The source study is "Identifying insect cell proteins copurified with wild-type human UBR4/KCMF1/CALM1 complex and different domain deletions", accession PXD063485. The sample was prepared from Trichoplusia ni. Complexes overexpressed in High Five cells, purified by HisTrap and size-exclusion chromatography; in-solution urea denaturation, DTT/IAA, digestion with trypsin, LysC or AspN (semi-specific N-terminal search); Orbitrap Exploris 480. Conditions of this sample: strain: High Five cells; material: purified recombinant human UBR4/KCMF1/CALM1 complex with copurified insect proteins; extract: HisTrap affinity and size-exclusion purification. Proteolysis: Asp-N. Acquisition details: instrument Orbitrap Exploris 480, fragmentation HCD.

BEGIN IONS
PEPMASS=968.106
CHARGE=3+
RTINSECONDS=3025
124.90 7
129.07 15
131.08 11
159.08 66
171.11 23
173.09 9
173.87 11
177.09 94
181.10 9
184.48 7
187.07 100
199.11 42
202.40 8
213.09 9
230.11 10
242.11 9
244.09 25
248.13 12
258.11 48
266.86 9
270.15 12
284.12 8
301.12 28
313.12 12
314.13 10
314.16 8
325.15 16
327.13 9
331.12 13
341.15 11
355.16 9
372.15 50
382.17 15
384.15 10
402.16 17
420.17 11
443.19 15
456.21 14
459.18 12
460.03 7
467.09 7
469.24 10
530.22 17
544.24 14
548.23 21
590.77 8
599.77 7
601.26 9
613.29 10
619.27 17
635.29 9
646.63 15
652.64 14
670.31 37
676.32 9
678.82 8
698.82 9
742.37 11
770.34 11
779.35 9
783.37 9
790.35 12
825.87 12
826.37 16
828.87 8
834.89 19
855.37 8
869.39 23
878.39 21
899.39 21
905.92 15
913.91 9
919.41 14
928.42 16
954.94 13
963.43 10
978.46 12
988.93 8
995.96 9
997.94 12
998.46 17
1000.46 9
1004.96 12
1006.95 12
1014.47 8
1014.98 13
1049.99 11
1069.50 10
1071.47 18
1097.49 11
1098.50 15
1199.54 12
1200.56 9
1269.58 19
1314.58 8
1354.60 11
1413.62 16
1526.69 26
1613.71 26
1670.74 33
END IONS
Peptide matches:
1. DAAPTPENERSADTASGPSASVTAAGAGDASA	0.90
Bond coverage: 15 of 31
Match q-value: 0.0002
Protein match: SWI/SNF complex subunit SMARCC2 (LOC113499562, A0A7E5W5W6)
Residues: 339-370
Peaks accounted for: y_2+ 177.09, y_3+ 248.13, y_5+ 420.17, y_7+ 548.23, y_8+ 619.27, b_2+ 187.07, b_3+ 258.11, b_4+ 355.16, b_5+ 456.21, b_13+ 1354.60, b_15+ 1526.69, b_16+ 1613.71, b_17+ 1670.74, b_20++ 963.43, b_21++ 1006.95, y_5-H2O+ 402.16, y_7-H2O+ 530.22, y_8-H2O+ 601.26, y_29-NH3++ 1314.58, b_21-H2O++ 997.94, b_23-NH3++ 1098.50, a_2+ 159.08, a_3+ 230.11, internal SGP 242.11, internal AGD 244.09, internal APT 270.15, internal GAGD 301.12, internal GDAS 331.12, internal PEN 341.15